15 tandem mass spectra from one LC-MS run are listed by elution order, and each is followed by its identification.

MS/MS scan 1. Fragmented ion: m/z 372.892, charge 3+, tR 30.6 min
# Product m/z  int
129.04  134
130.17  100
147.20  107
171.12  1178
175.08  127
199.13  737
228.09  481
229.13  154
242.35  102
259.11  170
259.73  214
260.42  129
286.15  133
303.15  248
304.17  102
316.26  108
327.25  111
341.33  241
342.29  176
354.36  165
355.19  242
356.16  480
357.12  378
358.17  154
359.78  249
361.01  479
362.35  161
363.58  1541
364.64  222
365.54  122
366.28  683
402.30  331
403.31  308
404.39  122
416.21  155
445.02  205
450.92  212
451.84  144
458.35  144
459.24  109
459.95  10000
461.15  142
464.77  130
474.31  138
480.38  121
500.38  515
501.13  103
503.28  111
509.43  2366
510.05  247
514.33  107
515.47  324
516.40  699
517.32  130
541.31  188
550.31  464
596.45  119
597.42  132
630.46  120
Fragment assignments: 459.95 is y8++, 509.43 is y9++, 363.58 is b7-H2O++ or b7-NH3++, 171.12 is a2+, 199.13 is b2+, 359.78 is y6++
Candidate: VVSLSEKNLK (confident)
Bonds covered: 3 of 9
Protein match: Calsequestrin-2 (Casq2, O09161)
Precursor neutral mass: 1115.654 Da

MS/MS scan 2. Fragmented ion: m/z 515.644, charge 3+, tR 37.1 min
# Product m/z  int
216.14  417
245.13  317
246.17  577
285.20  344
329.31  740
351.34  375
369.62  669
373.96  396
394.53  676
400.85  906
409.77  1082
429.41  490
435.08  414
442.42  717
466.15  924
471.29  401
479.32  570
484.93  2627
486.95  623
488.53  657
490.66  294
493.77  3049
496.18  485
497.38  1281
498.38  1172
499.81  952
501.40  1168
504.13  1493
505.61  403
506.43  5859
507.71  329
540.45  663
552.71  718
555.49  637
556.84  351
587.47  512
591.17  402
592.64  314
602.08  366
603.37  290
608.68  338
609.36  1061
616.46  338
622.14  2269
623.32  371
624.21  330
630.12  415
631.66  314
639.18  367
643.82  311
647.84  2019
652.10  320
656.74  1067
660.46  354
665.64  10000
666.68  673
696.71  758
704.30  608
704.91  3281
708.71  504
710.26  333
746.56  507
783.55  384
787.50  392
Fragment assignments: 704.91 is y12++, 647.84 is y11++, 609.36 is b10++, 329.31 is y3+, 442.42 is y4+, 555.49 is y5+, 746.56 is b6+
Candidate: HNIRPKPFIIPGR (probable)
Bonds covered: 6 of 12
Protein match: PDZ and LIM domain protein 3 (Pdlim3, A0A1B0GSX6)
Precursor neutral mass: 1543.910 Da

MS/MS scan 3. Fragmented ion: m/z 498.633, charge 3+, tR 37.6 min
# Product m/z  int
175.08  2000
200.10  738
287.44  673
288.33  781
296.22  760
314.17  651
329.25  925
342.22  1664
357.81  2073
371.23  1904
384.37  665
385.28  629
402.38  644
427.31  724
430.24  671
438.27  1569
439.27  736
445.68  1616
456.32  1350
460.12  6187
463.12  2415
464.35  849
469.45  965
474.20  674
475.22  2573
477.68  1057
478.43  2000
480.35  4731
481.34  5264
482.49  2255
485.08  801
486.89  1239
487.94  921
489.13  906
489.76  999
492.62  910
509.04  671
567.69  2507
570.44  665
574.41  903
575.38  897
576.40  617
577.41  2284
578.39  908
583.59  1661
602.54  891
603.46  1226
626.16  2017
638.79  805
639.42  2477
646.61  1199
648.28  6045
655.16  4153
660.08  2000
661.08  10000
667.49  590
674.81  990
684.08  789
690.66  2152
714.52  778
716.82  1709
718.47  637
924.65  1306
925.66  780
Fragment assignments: 648.28 is y11++, 475.22 is y12+++, 463.12 is y8++, 577.41 is y5+, 357.81 is y6++, 626.16 is b11++, 478.43 is y4+, 583.59 is y10++, 924.65 is y8+, 674.81 is b12++, 329.25 is b3+, 578.39 is y5+ iso1, 925.66 is y8+ iso1, 714.52 is y6+, 200.10 is b2+, 509.04 is b9++, 570.44 is b5+, 314.17 is y3-NH3+, 667.49 is b6+
Candidate: AKEKIPLHVFSPK (confident)
Bonds covered: 10 of 12
Precursor neutral mass: 1492.877 Da

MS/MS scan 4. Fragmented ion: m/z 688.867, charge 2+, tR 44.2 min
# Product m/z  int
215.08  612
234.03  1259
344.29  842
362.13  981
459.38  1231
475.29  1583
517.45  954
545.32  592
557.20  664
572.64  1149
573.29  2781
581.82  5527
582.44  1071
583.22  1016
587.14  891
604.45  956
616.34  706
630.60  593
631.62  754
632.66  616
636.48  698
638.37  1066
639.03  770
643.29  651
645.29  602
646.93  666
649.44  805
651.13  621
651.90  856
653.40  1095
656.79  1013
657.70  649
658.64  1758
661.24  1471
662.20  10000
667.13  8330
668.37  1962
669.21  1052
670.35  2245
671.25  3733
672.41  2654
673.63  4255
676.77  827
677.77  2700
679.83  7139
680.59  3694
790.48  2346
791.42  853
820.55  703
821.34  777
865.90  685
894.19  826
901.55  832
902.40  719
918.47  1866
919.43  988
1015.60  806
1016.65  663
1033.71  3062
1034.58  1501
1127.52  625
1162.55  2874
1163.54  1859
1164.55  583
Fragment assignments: 679.83 is parent-H2O++, 581.82 is y10++, 1033.71 is y9+, 1162.55 is y10+, 790.48 is y7+, 918.47 is y8+, 1163.54 is y10+ iso1, 475.29 is y4+, 1034.58 is y9+ iso1, 234.03 is y2+, 638.37 is y11++, 919.43 is y8+ iso1, 362.13 is y3+, 604.45 is y5+, 517.45 is y9++, 587.14 is b5+, 791.42 is y7+ iso1, 344.29 is b3+ or y3-H2O+, 1015.60 is b9+ or y9-H2O+, 902.40 is b8+, 215.08 is b2+
Candidate: TLEDQVSELKSK (confident)
Bonds covered: 9 of 11
Precursor neutral mass: 1375.719 Da

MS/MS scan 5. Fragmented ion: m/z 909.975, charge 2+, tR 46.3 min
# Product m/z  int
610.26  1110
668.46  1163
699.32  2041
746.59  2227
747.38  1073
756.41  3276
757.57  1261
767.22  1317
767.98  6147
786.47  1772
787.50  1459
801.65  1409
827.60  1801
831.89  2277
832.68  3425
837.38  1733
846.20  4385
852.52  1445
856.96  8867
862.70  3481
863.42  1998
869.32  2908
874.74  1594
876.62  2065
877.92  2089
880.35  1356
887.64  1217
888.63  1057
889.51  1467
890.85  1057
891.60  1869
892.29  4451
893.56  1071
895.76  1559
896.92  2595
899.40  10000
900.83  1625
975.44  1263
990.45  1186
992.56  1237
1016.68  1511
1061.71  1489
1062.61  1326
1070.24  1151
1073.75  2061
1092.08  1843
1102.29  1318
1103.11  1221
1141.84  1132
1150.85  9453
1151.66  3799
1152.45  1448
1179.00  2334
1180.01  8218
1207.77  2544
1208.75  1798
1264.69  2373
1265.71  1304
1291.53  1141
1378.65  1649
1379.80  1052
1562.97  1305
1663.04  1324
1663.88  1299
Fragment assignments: 846.20 is y16++, 746.59 is b7+, 1073.75 is y10+, 1378.65 is y13+, 874.74 is b9+, 1016.68 is y9+, 1562.97 is y15+, 668.46 is y6+, 1379.80 is y13+ iso1
Candidate: KKALSSMGANYSSYLAK (confident)
Bonds covered: 7 of 16
Protein match: Troponin T, fast skeletal muscle (Tnnt3, Q9QZ47)
Precursor neutral mass: 1817.935 Da

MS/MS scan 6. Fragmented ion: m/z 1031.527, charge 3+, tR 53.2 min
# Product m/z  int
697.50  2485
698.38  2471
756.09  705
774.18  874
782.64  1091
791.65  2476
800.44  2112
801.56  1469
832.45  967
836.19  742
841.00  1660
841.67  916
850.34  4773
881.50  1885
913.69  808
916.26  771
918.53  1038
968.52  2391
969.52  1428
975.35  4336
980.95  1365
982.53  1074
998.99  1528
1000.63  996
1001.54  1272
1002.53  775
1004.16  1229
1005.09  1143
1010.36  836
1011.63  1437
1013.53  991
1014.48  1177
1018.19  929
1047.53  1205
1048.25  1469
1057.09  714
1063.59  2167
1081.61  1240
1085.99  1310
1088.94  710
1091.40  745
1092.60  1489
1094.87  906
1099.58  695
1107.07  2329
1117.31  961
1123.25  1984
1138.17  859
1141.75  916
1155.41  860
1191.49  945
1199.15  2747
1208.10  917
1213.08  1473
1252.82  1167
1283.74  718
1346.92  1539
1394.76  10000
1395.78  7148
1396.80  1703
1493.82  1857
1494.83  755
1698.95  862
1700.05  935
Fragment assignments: 1394.76 is y14+, 1395.78 is y14+ iso1, 850.34 is b18++, 697.50 is y7+, 791.65 is b17-H2O++, 968.52 is y10+ or b10+, 800.44 is b17++, 881.50 is y9+, 1493.82 is y15+, 841.00 is b18-H2O++, 1081.61 is y11+, 1700.05 is b18+ iso1, 1698.95 is b18+, 1155.41 is b24++, 1494.83 is y15+ iso1, 756.09 is b16-H2O++
Candidate: TAAPKETPATSSEGVTAVPSEISPSPPTPASK (probable)
Bonds covered: 6 of 31
Protein match: Nascent polypeptide-associated complex subunit alpha, muscle-specific form (Naca, P70670)
Precursor neutral mass: 3091.559 Da

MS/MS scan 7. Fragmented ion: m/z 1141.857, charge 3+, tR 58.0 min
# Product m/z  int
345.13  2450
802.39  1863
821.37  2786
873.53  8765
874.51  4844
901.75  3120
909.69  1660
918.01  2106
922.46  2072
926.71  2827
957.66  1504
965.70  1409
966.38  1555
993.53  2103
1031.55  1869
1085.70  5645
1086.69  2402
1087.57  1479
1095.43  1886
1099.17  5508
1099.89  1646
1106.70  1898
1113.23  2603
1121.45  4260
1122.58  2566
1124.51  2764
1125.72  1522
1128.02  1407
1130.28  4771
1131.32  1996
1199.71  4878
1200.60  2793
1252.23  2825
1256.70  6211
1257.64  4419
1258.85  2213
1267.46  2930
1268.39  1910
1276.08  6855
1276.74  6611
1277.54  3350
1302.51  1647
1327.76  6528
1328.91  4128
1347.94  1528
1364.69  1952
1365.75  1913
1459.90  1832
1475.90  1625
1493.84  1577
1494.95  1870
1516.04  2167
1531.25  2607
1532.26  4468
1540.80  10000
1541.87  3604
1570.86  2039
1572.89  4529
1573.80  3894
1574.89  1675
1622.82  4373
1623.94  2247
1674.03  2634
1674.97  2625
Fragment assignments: 873.53 is y8+, 1276.08 is b24++, 1327.76 is y14+, 1256.70 is y13+, 1085.70 is y10+, 1099.17 is y31+++, 1199.71 is y12+, 874.51 is y8+ iso1, 1572.89 is y17+, 1257.64 is y13+ iso1, 1622.82 is b13+, 1121.45 is b9+, 1328.91 is y14+ iso1, 1573.80 is y17+ iso1, 901.75 is y19++, 926.71 is b15++, 1200.60 is y12+ iso1, 821.37 is b6+, 1674.03 is y18+, 1674.97 is y18+ iso1, 1531.25 is b29-H2O++, 1113.23 is b20++, 1122.58 is b9+ iso1, 1086.69 is y10+ iso1, 1623.94 is b13+ iso1, 993.53 is b8+, 922.46 is b7+, 1364.69 is b11+, 1365.75 is b11+ iso1, 1095.43 is y22++, 802.39 is y7+, 1302.51 is y26++ or b25-H2O++, 1493.84 is b12+, 966.38 is y20++
Candidate: ERMEQFTAQNEEEKTGGMAGGGPDALQTDGLR (confident)
Bonds covered: 17 of 31
Protein match: Synaptopodin-2 (Synpo2, Q91YE8)
Precursor neutral mass: 3422.549 Da

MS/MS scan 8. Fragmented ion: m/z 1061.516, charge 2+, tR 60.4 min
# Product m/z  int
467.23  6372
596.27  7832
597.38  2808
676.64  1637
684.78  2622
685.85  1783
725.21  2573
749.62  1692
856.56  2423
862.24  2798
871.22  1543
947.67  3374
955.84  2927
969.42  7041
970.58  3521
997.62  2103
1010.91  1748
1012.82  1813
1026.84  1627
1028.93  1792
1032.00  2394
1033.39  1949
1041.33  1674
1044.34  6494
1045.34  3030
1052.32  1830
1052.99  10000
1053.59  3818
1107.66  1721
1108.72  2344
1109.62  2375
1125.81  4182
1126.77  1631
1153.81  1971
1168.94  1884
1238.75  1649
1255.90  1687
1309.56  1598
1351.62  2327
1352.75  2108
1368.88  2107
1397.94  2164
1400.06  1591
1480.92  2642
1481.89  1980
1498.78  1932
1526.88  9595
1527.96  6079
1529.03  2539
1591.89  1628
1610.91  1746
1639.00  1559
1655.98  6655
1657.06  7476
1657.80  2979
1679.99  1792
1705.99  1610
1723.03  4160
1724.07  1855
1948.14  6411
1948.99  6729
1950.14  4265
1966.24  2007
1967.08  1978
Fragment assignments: 1052.99 is parent-H2O++, 1526.88 is b13+, 596.27 is y4+, 1657.06 is b14+ iso1, 969.42 is y7+, 1948.99 is b16+ iso1, 1655.98 is b14+, 1948.14 is b16+, 467.23 is y3+, 1527.96 is b13+ iso1, 1125.81 is y8+, 970.58 is y7+ iso1, 955.84 is y15++, 684.78 is y10++, 725.21 is y5+, 856.56 is y6+, 1351.62 is y10-NH3+, 1397.94 is b12+, 1352.75 is y10-NH3+ iso1, 1368.88 is y10+, 997.62 is b9+, 1153.81 is b10+, 1498.78 is a13+, 1107.66 is y8-H2O+, 749.62 is y11++, 1238.75 is a11+, 1126.77 is y8+ iso1
Candidate: VLAVNQENERLMEEYER (confident)
Bonds covered: 10 of 16
Protein match: Alpha-actinin-2 (Actn2, Q9JI91)
Precursor neutral mass: 2121.017 Da

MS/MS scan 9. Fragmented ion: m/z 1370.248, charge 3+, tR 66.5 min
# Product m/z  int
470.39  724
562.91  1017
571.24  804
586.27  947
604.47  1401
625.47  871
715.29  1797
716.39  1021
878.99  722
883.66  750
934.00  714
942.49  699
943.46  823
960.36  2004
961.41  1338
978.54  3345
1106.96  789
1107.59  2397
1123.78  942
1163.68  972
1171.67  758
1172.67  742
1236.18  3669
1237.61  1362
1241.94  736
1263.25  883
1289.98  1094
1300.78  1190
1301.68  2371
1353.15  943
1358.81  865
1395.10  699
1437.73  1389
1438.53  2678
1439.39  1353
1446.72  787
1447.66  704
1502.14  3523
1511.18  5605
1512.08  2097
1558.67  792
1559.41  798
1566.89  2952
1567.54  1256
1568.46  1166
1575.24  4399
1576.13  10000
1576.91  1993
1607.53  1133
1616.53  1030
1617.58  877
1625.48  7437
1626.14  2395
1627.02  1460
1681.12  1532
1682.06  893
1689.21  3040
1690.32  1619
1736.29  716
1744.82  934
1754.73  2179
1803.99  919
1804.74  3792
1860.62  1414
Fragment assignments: 1575.24 is y25++, 1236.18 is y20++, 1689.21 is y27++, 960.36 is b8+, 715.29 is b6-H2O+, 604.47 is b5+, 961.41 is b8+ iso1, 1300.78 is y21++, 716.39 is b6-H2O+ iso1, 586.27 is b5-H2O+, 1123.78 is y9-NH3+, 1803.99 is y29++, 625.47 is y5+, 943.46 is b8-NH3+, 571.24 is y9++, 1171.67 is y19++, 883.66 is y7+, 1241.94 is b20++
Candidate: (+42.01)-SDEETEQVEEQYEEEEEAQEEEEVQEEEKPRPK (probable)
Bonds covered: 11 of 32
Protein match: Isoform B2e17 of Troponin T, fast skeletal muscle (Tnnt3, Q9QZ47-8)
Precursor neutral mass: 4107.722 Da

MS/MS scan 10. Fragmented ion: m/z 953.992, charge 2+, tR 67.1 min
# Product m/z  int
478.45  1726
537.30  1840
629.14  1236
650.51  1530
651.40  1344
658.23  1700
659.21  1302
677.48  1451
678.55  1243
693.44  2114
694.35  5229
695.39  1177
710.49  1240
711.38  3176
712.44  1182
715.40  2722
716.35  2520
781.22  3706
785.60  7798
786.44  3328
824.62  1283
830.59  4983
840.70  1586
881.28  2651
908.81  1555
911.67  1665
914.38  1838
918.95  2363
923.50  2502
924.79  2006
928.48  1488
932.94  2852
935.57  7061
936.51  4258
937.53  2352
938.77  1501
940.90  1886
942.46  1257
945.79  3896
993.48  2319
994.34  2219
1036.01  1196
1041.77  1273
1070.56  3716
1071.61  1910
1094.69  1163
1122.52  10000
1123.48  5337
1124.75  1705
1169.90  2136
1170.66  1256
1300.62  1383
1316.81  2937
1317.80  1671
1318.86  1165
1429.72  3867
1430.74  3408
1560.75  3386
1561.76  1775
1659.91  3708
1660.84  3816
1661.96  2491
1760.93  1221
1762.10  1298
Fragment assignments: 1122.52 is b9+, 785.60 is y7+, 1123.48 is b9+ iso1, 830.59 is y14++ or b14++, 1429.72 is y12+ or b12+, 1660.84 is y14+ iso1, 1070.56 is y9+, 1659.91 is y14+, 781.22 is b13++, 1560.75 is b13+, 786.44 is y7+ iso1, 1316.81 is y11+, 715.40 is y12++ or b12++, 993.48 is b8+, 1169.90 is y10+, 1071.61 is y9+ iso1, 914.38 is y8+, 1561.76 is b13+ iso1, 478.45 is y4+, 1317.80 is y11+ iso1, 1762.10 is b15+ iso1, 1760.93 is b15+
Candidate: C(+57.02)STELFVREPPIMVTK (confident)
Bonds covered: 9 of 15
Protein match: Myosin-binding protein C, slow-type (Mybpc1, A0A571BEN1)
Precursor neutral mass: 1905.969 Da

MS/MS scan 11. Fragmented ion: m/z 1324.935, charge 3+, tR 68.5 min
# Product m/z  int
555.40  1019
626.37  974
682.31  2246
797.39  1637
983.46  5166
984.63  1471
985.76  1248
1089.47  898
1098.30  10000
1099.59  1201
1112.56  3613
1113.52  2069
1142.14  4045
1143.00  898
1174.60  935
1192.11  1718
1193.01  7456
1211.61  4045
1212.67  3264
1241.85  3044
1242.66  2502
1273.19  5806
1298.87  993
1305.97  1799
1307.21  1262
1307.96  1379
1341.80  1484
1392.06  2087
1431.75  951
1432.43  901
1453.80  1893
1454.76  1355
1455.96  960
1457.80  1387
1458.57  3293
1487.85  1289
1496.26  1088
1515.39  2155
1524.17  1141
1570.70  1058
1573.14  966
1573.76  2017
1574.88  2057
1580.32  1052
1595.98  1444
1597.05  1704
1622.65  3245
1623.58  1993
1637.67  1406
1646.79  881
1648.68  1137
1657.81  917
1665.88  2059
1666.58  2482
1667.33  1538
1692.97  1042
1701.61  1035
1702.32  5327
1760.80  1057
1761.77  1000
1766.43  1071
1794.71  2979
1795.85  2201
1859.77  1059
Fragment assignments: 1098.30 is y21++, 983.46 is y9+, 1211.61 is y11+, 1112.56 is y10+, 1212.67 is y11+ iso1, 1622.65 is y31++, 1241.85 is y24++, 1794.71 is y35++, 682.31 is y6+, 1392.06 is y27++, 1113.52 is y10+ iso1, 1665.88 is y32++, 1574.88 is b15-NH3+ iso1, 1573.76 is b15-NH3+, 1453.80 is y13+, 1305.97 is y25++, 1192.11 is y23++, 797.39 is y7+, 984.63 is y9+ iso1, 1454.76 is y13+ iso1, 1524.17 is b30++, 1760.80 is b17-H2O+, 1701.61 is y33++, 626.37 is b6-NH3+
Candidate: QQEGEASSQDMTAQVTSPSGKTEAAEIVEGEDSAYSVR (probable)
Bonds covered: 16 of 37
Protein match: Filamin-C (Flnc, Q8VHX6)
Precursor neutral mass: 3971.783 Da

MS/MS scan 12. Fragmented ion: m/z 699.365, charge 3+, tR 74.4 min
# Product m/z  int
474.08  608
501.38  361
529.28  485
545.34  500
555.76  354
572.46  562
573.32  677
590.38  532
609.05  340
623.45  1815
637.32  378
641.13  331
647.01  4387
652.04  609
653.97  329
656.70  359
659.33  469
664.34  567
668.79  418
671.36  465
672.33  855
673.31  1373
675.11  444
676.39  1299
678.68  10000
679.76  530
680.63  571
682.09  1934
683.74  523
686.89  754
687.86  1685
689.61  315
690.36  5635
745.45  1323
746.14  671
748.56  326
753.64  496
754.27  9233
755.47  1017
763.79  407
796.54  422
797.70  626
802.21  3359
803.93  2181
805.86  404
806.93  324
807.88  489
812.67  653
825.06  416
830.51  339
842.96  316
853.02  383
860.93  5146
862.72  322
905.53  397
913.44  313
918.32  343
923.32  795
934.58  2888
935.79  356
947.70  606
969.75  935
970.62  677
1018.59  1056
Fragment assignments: 754.27 is y14++, 690.36 is y13++, 860.93 is y16++, 647.01 is y18+++, 803.93 is y15++, 969.75 is y18++, 590.38 is b6+, 501.38 is y4+
Candidate: ASAM(+15.99)NVQGELSAYASVVVKR (probable)
Bonds covered: 6 of 19
Protein match: Myomesin-1 (Myom1, Q62234)
Precursor neutral mass: 2095.073 Da

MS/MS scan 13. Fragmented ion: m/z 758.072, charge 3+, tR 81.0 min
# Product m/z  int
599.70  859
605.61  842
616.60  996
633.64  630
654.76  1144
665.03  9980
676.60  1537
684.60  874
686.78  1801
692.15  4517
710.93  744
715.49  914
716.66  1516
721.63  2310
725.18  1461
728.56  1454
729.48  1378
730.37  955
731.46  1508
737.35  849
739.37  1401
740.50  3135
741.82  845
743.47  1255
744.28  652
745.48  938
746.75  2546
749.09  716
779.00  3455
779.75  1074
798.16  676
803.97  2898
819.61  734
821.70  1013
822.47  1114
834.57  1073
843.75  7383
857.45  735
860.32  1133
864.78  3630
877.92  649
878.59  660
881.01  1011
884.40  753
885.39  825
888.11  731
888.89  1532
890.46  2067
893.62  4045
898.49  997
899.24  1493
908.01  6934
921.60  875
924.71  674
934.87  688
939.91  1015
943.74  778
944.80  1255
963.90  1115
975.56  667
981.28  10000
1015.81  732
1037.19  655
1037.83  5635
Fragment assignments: 981.28 is y17++, 665.03 is y12++, 843.75 is y15++, 1037.83 is y18++, 692.15 is y18+++, 779.00 is y14++, 721.63 is y13++, 616.60 is y11++ or y5+, 878.59 is b16++
Candidate: VVIFQEDIPC(+57.02)PASLSVVKDR (probable)
Bonds covered: 7 of 19
Protein match: Caveolae-associated protein 4 (Cavin4, A2AMM0)
Precursor neutral mass: 2271.194 Da

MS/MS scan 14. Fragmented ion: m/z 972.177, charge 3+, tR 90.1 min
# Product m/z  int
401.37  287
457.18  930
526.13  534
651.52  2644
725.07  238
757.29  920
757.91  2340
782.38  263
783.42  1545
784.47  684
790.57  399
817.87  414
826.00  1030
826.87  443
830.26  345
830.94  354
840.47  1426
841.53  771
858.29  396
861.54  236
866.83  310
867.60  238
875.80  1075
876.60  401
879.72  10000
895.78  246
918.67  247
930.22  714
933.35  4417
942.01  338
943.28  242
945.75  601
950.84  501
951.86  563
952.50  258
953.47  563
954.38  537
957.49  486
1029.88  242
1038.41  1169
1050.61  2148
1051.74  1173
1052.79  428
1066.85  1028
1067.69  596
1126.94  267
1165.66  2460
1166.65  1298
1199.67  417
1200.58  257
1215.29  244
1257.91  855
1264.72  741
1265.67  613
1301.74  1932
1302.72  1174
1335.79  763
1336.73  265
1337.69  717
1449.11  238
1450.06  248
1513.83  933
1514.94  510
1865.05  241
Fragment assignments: 933.35 is b18++, 1165.66 is y11+, 1050.61 is y10+, 783.42 is y7+, 840.47 is y8+, 1166.65 is y11+ iso1, 1051.74 is y10+ iso1, 1038.41 is b20++, 875.80 is b17++, 826.00 is b16++, 1066.85 is b21++, 1257.91 is b25++, 841.53 is y8+ iso1, 1264.72 is y12+, 784.47 is y7+ iso1, 1265.67 is y12+ iso1, 953.47 is y9+, 957.49 is b9+, 1199.67 is b11+, 790.57 is b15++, 401.37 is y3+, 1200.58 is b11+ iso1, 1865.05 is b18+
Candidate: NKFGC(+57.02)GPPVEIGPILAVDPLGPPTSPER (confident)
Bonds covered: 10 of 27
Protein match: Titin (Ttn, A2ASS6)
Precursor neutral mass: 2913.509 Da

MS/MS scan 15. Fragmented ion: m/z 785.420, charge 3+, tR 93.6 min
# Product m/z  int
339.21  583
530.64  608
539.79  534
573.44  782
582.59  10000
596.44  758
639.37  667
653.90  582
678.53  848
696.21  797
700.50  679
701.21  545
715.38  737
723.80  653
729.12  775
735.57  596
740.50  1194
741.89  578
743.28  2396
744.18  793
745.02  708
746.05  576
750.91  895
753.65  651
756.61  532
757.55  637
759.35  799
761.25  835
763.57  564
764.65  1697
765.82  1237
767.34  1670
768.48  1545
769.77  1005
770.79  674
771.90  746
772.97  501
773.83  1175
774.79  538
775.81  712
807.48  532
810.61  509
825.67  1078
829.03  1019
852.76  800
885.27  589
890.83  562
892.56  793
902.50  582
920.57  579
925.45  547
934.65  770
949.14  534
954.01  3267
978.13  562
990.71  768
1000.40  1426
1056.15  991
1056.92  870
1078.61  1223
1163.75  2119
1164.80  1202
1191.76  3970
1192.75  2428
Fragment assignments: 582.59 is y10++, 1191.76 is b10+, 1192.75 is b10+ iso1, 1163.75 is y10+, 1078.61 is b9+, 1164.80 is y10+ iso1, 825.67 is y7+, 1056.15 is b18++, 678.53 is y6+, 596.44 is b10++, 920.57 is b15++, 949.14 is b16++
Candidate: MFNSVKEELIPLQFYGTLPK (probable)
Bonds covered: 7 of 19
Protein match: Cardiomyopathy-associated protein 5 (Cmya5, Q70KF4)
Precursor neutral mass: 2353.238 Da

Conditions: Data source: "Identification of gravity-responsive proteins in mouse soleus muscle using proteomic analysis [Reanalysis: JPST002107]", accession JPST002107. The origin of the sample is Mus musculus. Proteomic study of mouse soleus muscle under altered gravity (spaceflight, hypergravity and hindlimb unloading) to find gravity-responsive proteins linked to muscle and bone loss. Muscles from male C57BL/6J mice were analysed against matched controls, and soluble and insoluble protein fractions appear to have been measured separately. Conditions of this sample: strain: C57BL/6J; material: soleus muscle; treatment: hypergravity. Protein digestion was performed with trypsin. Instrument: LTQ Orbitrap Elite. Fragment masses are of low resolution, good to about 0.5 m/z.